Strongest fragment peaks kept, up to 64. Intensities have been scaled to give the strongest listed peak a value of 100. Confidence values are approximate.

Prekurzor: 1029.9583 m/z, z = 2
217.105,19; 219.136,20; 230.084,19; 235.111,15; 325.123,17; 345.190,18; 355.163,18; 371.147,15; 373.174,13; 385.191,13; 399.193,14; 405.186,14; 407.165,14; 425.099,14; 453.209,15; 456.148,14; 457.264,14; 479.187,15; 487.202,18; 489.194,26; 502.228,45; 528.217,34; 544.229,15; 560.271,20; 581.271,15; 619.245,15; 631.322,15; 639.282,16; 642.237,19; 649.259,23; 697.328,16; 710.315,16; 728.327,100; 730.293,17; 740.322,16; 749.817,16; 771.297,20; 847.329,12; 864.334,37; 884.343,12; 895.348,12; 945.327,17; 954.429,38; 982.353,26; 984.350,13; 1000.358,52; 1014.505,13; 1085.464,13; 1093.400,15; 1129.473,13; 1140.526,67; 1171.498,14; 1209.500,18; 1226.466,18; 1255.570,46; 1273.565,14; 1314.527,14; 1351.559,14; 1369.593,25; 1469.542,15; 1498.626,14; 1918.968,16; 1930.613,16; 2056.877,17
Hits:
  FPAGEPEPEWDNENDIVT (prob. 98%)
Theoretical neutral mass: 2057.8854 Da
Error: +8.1 ppm
Matched intensity: 41%
Cleavages seen: 9 of 17
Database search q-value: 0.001
Protein: Plasma membrane calcium-transporting ATPase 1 (ATP2B1, P20020)
Residues: 655-672
Neutral mass: 2057.902 Da
Marked peaks: y_2 219.136; b_4 373.174; b_5 502.228; b_7 728.327; b_9 954.429; b_10 1140.526; b_11 1255.570; b_12 1369.593; b_13 1498.626; y_11-NH3 1314.527; b_4-H2O 355.163; b_6-H2O 581.271; b_7-H2O 710.315; b_12-H2O 1351.559; a_4 345.190; internal-EPEP 453.209; internal-PEWD 528.217; internal-PEPEW 639.282; internal-PEWDNE 771.297

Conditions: Origin (species): Homo sapiens. The sample: run type: fraction series; strain: IHW09023; material: HLA-homozygous B lymphoblastoid cells; medium: RPMI with 15% fetal bovine serum and sodium pyruvate; extract: HLA-DQ-bound peptides (SPVL3 antibody affinity eluate); fraction: RP-HPLC fraction 22. There was no protease digestion in this experiment. The instrument used was TripleTOF 5600.